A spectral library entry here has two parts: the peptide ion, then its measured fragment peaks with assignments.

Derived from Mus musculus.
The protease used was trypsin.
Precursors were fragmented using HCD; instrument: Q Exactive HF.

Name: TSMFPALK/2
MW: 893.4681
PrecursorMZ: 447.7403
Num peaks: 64
101.071 51
103.022 202
104.053 313 imm M
110.071 89
116.071 155
118.998 67
120.081 392 imm F
121.032 45
129.102 234 y1-H2O
130.086 165 y1-NH3
134.993 78
136.075 85
143.082 251
145.061 44
147.113 327 y1
149.024 68
149.045 92
161.092 666 a2
161.106 44
167.056 140
168.055 43
169.053 49
169.097 209 internal PA
169.134 74
171.077 92 b2-H2O
173.063 58
173.128 92
189.087 385 b2
191.085 81 internal SM-CO
197.128 48
201.124 50
219.080 67 internal SM
225.043 56
233.165 69
242.187 61 y2-H2O
245.129 75 internal FP
251.121 89
254.186 42
260.197 265 y2
282.181 211 internal PAL
301.303 150
301.347 149
302.117 122 b3-H2O
316.165 112 internal FPA
331.234 81 y3
343.016 113
359.029 186
361.026 875
389.187 42
401.254 45
416.719 51
428.286 999 y4
429.295 131
431.088 46
557.343 73
560.293 41
575.356 437 y5
634.317 44
700.365 48
702.417 42
702.547 53
706.393 343 y6
781.384 55
793.428 184 y7
Reliability: 0.99

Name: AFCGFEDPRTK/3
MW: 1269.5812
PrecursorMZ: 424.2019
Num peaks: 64
101.072 35
102.055 88 imm E
110.072 182
120.081 767 imm F
129.102 403 y1-H2O
130.066 36
130.086 331 y1-NH3
136.076 218
143.118 31
145.097 146
147.113 999 y1
155.081 31
159.091 53
170.060 56
173.092 71
173.129 46
177.102 60
191.118 258 a2
201.122 45
205.098 32
209.092 32
219.113 54 b2
223.155 65
226.118 60
244.128 39
249.160 303
250.123 31
250.163 535
250.646 43
251.151 182
260.108 36
260.197 177
261.156 79
261.200 196
274.187 102
277.157 76
278.158 195
283.144 359
301.303 36
301.348 34
305.129 113
308.107 41 internal FCG
311.139 77
318.112 53
322.155 118
333.125 32
334.217 54
361.198 225
373.222 57
374.241 48
379.208 129
446.732 35 y7²⁺
475.238 36 y8²⁺
492.294 89
500.284 329
501.314 458 y4
526.747 47 y9²⁺
566.283 48
571.277 35
663.346 60
667.424 158
745.383 45 y6
758.332 44
829.370 33
Reliability: 0.99